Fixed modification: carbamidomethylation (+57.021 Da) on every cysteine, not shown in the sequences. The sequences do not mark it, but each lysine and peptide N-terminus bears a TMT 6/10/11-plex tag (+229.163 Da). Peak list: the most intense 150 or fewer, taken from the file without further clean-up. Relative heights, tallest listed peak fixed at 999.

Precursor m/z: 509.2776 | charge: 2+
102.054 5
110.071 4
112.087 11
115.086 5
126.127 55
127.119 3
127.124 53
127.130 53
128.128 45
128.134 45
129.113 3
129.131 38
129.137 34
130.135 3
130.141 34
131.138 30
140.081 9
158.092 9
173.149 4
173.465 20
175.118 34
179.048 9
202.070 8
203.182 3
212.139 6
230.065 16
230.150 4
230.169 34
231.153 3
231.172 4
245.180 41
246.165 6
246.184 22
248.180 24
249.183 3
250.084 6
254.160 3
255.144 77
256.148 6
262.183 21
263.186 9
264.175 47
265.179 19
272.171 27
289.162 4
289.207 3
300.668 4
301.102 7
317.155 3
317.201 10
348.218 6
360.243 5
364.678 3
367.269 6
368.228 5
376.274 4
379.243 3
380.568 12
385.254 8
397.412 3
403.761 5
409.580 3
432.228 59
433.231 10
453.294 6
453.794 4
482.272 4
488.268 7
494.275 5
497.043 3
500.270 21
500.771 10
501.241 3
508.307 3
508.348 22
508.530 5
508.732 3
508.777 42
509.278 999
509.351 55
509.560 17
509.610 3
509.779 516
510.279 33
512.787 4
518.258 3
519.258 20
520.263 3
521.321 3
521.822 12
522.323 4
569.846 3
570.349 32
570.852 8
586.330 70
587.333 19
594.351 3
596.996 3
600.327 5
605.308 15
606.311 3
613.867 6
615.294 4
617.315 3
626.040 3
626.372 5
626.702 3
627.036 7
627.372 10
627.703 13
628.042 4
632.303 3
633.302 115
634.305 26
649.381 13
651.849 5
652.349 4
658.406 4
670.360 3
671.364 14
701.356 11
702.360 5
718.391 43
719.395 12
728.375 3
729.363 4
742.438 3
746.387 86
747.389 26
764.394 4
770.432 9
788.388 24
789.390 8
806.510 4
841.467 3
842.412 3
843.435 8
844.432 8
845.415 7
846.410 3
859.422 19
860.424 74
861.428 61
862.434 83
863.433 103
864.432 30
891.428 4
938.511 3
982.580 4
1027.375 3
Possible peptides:
  SDSNLPR (confidence 99%)
Mods: only the fixed ones
Molecular formula: C39[13C]4H73N12[15N]O15
Monoisotopic mass: 1016.5454 Da
Precursor error: -4.6 ppm
Backbone bonds with an ion: 6 of 6
Source protein: Mannosyltransferase (CTHT_0053460, G0SDY6)
Protein's organism: Chaetomium thermophilum
Measured neutral mass: 1016.541 Da
Residues the ladder does not order: none
Ions assigned: y1 at 175.118, y2 at 272.171, y3 at 385.254, y5 at 586.330, y6 at 701.356, b1 at 317.201, b2 at 432.228, b3 at 519.258, b4 at 633.302, b5 at 746.387, b6 at 843.435, y1-NH3 at 158.092, y2-H2O at 254.160, y2-NH3 at 255.144, y3-NH3 at 368.228, y4-NH3 at 482.272, b4-H2O at 615.294, b5-H2O at 728.375, b5-NH3 at 729.363, a1 at 289.207, a4 at 605.308, a5 at 718.391, parent-H2O++ at 500.270, parent++ at 509.278, immonium R-NH3 at 112.087, immonium R at 129.113, whole tag at 230.169, reporter ion at 126.127, reporter ion at 127.119, reporter ion at 127.124, reporter ion at 127.130, reporter ion at 128.128, reporter ion at 128.134, reporter ion at 129.131, reporter ion at 129.137, reporter ion at 130.135, reporter ion at 130.141, reporter ion at 131.138, whole tag M+1 at 231.172, y2-NH3 M+1 at 256.148, b2 M+1 at 433.231, parent-H2O++ M+1 at 500.771, b3 M+1 at 520.263, y5 M+1 at 587.333, a4 M+1 at 606.311, b4 M+1 at 634.305, y6 M+1 at 702.360, a5 M+1 at 719.395, b5 M+1 at 747.389, b6 M+1 at 844.432

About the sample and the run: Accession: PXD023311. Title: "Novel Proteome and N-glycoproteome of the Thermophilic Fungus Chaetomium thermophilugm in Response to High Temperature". This sample is of Thermochaetoides thermophila origin. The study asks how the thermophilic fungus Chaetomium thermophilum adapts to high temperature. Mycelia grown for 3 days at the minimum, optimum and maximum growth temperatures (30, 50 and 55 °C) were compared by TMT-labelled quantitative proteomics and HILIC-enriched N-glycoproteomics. Sample details: strain: CGMCC 3.17990; material: mycelium; medium: CCM medium; time: 3 days growth; temperature: 30, 50 and 55 °C mixed in one TMT set; fraction: 9. The digest was prepared with trypsin. The spectra come from Q Exactive Plus, and fragmentation was by HCD.